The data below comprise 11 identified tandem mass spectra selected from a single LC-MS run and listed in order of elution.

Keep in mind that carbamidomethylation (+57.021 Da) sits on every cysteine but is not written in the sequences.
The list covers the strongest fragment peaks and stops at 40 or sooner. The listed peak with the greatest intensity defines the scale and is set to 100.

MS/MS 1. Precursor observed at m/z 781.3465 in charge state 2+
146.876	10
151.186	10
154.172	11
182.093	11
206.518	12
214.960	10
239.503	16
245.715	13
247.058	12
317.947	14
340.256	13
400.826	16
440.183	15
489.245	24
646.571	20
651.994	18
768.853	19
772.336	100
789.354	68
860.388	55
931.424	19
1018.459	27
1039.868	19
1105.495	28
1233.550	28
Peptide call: QAEQSSAAGQDGEAGR (0.90)
Modified residues: none | Observed mass: 1560.678 Da
Fragment matches: 489.245 is y5, 789.354 is y8, 860.388 is y9, 931.424 is y10, 1018.459 is y11, 1105.495 is y12, 1233.550 is y13, 182.093 is b2-H2O, 440.183 is b4-NH3, 772.336 is prec-H2O(2+)

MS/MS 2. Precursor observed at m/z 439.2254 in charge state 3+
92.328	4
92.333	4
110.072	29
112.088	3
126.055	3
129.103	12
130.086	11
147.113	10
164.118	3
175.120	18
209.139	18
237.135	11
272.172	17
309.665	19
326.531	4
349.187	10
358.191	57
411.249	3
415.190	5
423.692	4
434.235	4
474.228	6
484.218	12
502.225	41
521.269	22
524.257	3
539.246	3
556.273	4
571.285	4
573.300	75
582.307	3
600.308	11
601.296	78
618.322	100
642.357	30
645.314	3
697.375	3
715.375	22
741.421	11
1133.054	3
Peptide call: REESVPPSSTAR (0.99)
Modified residues: none | Observed mass: 1314.654 Da
Fragment matches: 175.120 is y1, 434.235 is y4, 521.269 is y5, 618.322 is y6, 309.665 is y6(2+), 715.375 is y7, 358.191 is y7(2+), 415.190 is b3, 502.225 is b4, 601.296 is b5, 571.285 is b11(2+), 600.308 is y6-H2O, 349.187 is y7-H2O(2+), 484.218 is b4-H2O, 474.228 is a4, 573.300 is a5, 112.088 is Imm-R-NH3

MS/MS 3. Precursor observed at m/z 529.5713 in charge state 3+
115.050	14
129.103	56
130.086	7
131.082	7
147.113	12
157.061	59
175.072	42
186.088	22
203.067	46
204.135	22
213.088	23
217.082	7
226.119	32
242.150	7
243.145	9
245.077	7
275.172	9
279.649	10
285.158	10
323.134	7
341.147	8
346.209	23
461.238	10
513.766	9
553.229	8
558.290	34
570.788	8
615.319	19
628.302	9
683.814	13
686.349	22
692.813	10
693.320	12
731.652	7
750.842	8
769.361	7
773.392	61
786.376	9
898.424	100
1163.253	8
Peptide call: SDEDNKPDAGPDAAGK (0.99)
Modified residues: none | Observed mass: 1585.692 Da
Fragment matches: 147.113 is y1, 204.135 is y2, 275.172 is y3, 346.209 is y4, 461.238 is y5, 558.290 is y6, 279.649 is y6(2+), 686.349 is y8, 898.424 is y10, 513.766 is y11(2+), 570.788 is y12(2+), 628.302 is y13(2+), 203.067 is b2, 129.103 is y1-H2O, 130.086 is y1-NH3, 683.814 is y14-H2O(2+), 175.072 is a2, 213.088 is int. PD, 217.082 is int. DE-CO, 226.119 is int. AGP, 243.145 is int. NK, 245.077 is int. DE, 341.147 is int. PDAG, 553.229 is int. PDAGPD

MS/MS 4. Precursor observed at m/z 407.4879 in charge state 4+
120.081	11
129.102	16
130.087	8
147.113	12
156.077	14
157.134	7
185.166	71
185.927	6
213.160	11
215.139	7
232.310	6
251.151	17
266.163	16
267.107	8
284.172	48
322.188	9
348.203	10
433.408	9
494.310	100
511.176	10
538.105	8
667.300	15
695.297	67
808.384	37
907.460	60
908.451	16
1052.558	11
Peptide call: LVIAHEDELIPLHK (0.90)
Modified residues: none | Observed mass: 1625.922 Da
Fragment matches: 147.113 is y1, 284.172 is y2, 494.310 is y4, 322.188 is y8(3+), 213.160 is b2, 907.460 is b8, 129.102 is y1-H2O, 130.087 is y1-NH3, 266.163 is y2-H2O, 185.166 is a2, 251.151 is int. LH, 267.107 is int. HE, 348.203 is int. PLH, 511.176 is int. HEDE

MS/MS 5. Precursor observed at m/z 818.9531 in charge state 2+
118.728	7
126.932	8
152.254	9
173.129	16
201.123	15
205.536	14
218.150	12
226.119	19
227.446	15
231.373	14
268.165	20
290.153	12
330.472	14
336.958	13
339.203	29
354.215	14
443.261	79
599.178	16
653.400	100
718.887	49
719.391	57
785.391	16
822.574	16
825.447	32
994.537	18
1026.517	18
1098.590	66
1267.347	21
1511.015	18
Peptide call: SLPGLASSVGDPLPQKA (0.90)
Modified residues: none | Observed mass: 1635.892 Da
Fragment matches: 218.150 is y2, 443.261 is y4, 653.400 is y6, 825.447 is y8, 1098.590 is y11, 718.887 is y15(2+), 201.123 is b2, 994.537 is y10-NH3, 173.129 is a2, 226.119 is int. PQ, 268.165 is int. LPG, 339.203 is int. LPQ, 354.215 is int. PQK, 719.391 is y15(2+) 13C

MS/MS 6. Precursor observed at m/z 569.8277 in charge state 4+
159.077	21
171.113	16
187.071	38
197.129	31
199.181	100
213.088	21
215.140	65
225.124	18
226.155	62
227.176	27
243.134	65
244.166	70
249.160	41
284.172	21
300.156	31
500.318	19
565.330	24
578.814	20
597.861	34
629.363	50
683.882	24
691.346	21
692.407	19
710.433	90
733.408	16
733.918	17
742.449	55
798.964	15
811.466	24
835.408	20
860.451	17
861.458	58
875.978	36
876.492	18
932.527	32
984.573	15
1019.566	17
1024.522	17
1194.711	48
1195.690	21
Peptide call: LLGELESDPKPLEIIEQKPK (0.99)
Modified residues: none | Observed mass: 2275.282 Da
Fragment matches: 244.166 is y2, 500.318 is y4, 629.363 is y5, 742.449 is y6, 984.573 is y8, 1194.711 is y10, 597.861 is y10(2+), 710.433 is y12(2+), 811.466 is y14(2+), 875.978 is y15(2+), 932.527 is y16(2+), 227.176 is b2, 226.155 is y2-H2O, 199.181 is a2, 159.077 is int. GE-CO, 171.113 is int. LG, 187.071 is int. GE, 213.088 is int. DP, 215.140 is int. EL-CO, 225.124 is int. EL-H2O, 243.134 is int. EL, 300.156 is int. LGE

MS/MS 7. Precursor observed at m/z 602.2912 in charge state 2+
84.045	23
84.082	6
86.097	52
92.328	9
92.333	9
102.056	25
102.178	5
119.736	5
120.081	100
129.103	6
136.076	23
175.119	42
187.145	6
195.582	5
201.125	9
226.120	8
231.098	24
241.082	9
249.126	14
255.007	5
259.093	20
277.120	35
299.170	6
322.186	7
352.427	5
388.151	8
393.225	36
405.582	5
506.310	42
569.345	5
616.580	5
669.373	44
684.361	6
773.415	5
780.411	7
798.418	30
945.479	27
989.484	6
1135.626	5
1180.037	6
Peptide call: EEFEYIAFR (0.99)
Modified residues: none | Observed mass: 1202.568 Da
Fragment matches: 175.119 is y1, 322.186 is y2, 393.225 is y3, 506.310 is y4, 669.373 is y5, 798.418 is y6, 945.479 is y7, 259.093 is b2, 780.411 is y6-H2O, 241.082 is b2-H2O, 388.151 is b3-H2O, 102.056 is a1, 231.098 is a2, 249.126 is int. EF-CO, 277.120 is int. EF, 84.045 is Imm-E-H2O, 86.097 is Imm-L/I, 120.081 is Imm-F, 136.076 is Imm-Y

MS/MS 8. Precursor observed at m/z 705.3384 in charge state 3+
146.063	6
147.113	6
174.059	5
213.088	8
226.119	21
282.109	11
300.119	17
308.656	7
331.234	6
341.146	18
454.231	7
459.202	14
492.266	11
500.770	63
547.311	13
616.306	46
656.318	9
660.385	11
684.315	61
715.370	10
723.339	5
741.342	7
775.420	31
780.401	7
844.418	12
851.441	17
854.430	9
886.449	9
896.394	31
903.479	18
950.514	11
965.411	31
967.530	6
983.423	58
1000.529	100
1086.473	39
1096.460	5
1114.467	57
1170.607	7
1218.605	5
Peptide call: [+42.0106]-MERPQPDSMPQDLSEALK (0.99)
Modified residues: acetylation on the N-terminus | Observed mass: 2112.993 Da
Fragment matches: 147.113 is y1, 331.234 is y3, 547.311 is y5, 775.420 is y7, 903.479 is y8, 1000.529 is y9, 500.770 is y9(2+), 1218.605 is y11, 174.059 is b1, 459.202 is b3, 684.315 is b5, 896.394 is b7, 983.423 is b8, 1114.467 is b9, 886.449 is y8-NH3, 965.411 is b8-H2O, 1096.460 is b9-H2O, 146.063 is a1, 656.318 is a5, 1086.473 is a9, 213.088 is int. PD, 226.119 is int. PQ, 282.109 is int. PDS-H2O, 300.119 is int. PDS, 341.146 is int. QPD, 454.231 is int. PQDL
Probably mixed in: LLHMADVAVYGVEVPGTEGR [z=3] - 616.306 is y6, 715.370 is y7, 844.418 is y8, 851.441 is b8, 950.514 is b9

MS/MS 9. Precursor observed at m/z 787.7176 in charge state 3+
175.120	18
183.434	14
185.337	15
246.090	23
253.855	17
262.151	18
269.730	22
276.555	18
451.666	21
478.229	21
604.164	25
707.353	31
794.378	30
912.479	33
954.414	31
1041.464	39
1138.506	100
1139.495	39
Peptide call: YSQVQYILLDPSCSGSGMLSR (0.90)
Modified residues: only the fixed ones | Observed mass: 2360.131 Da
Fragment matches: 175.120 is y1, 262.151 is y2, 707.353 is y7, 794.378 is y8, 954.414 is y9, 1041.464 is y10, 1138.506 is y11, 478.229 is b4

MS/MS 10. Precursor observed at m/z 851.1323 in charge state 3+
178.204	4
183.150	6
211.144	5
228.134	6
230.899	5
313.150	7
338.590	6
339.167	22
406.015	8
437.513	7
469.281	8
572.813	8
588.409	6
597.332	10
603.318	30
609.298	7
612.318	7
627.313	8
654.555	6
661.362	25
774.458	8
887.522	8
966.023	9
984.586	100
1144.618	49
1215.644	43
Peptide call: QVQIQPNTVNTLACPLLSNLATR (0.90)
Modified residues: only the fixed ones | Observed mass: 2550.375 Da
Fragment matches: 661.362 is y6, 774.458 is y7, 887.522 is y8, 984.586 is y9, 1144.618 is y10, 572.813 is y10(2+), 1215.644 is y11, 228.134 is b2, 469.281 is b4, 597.332 is b5, 339.167 is b3-NH3, 183.150 is int. PL-CO, 211.144 is int. PL, 313.150 is int. PNT, 627.313 is int. PNTVNT

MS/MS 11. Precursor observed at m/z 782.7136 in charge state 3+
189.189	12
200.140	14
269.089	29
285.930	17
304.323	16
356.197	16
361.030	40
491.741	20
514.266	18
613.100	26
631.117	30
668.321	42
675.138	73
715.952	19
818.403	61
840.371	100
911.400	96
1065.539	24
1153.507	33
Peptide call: QQLDYGIYVINQAGDTMFNR (0.90)
Modified residues: none | Observed mass: 2345.119 Da
Fragment matches: 668.321 is y5, 840.371 is y7, 911.400 is y8, 1153.507 is y10, 818.403 is b7

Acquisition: Sample from Mus musculus. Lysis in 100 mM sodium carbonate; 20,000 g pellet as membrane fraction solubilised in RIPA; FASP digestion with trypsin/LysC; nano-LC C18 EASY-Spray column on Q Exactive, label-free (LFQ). enzyme=trypsin. Instrument: Q Exactive; fragmentation: HCD.